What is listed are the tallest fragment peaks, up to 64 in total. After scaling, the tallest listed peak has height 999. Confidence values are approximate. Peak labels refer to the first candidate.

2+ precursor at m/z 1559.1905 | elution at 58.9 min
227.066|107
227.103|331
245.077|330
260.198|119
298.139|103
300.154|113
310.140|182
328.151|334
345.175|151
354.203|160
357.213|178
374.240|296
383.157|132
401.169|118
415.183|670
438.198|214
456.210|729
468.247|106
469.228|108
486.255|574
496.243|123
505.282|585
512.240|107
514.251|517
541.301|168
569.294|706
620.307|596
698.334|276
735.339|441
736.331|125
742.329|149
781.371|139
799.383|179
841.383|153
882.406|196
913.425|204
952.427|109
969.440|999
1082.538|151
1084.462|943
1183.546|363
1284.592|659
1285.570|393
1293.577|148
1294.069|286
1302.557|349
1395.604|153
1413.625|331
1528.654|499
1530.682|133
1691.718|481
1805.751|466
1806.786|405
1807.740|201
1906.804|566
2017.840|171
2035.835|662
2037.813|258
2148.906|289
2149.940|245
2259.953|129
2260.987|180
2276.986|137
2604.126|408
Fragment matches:
mz,ion
260.198,y_2
374.240,y_3
505.282,y_4
620.307,y_5
735.339,y_6
882.406,y_7
1084.462,y_9
1183.546,y_10
1284.592,y_11
1413.625,y_12
1528.654,y_13
1691.718,y_14
1805.751,y_15
1906.804,y_16
2035.835,y_17
2276.986,y_19
2604.126,y_22
1302.557,y_22 2+
1530.682,y_26 2+
300.154,b_3
415.183,b_4
514.251,b_5
841.383,b_8
969.440,b_9
1082.538,b_10
357.213,y_3-NH3
1395.604,y_12-H2O
2017.840,y_17-H2O
2259.953,y_19-NH3
1293.577,y_22-H2O 2+
1294.069,y_22-NH3 2+
496.243,b_5-H2O
952.427,b_9-NH3
486.255,a_5
227.066,internal-ED-H2O
227.103,internal-PE
245.077,internal-ED
310.140,internal-PET-H2O
328.151,internal-PET
456.210,internal-PETQ
569.294,internal-PETQI
698.334,internal-PETQIE
Best hit: GLEDVPETQIETNYDETVDSFDDMNLK (0.99)
Modifications: none | Chemical formula: C132H201N31O54S | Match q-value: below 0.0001 | Protein: ATP-dependent RNA helicase eIF4A (FUG_LOCUS477295, A0A2H3FMM2) | Organism: Gibberella zeae | Neutral mass: 3116.366 Da | Order taken from the database: L2-E3, P6-T8, D19-S20, L26-K27

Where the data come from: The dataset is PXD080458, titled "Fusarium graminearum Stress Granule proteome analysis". Sample from Fusarium graminearum. Conditions of this sample: extract: stress granule-enriched fraction. The enzyme used for digestion was trypsin. The spectra were recorded on Q Exactive.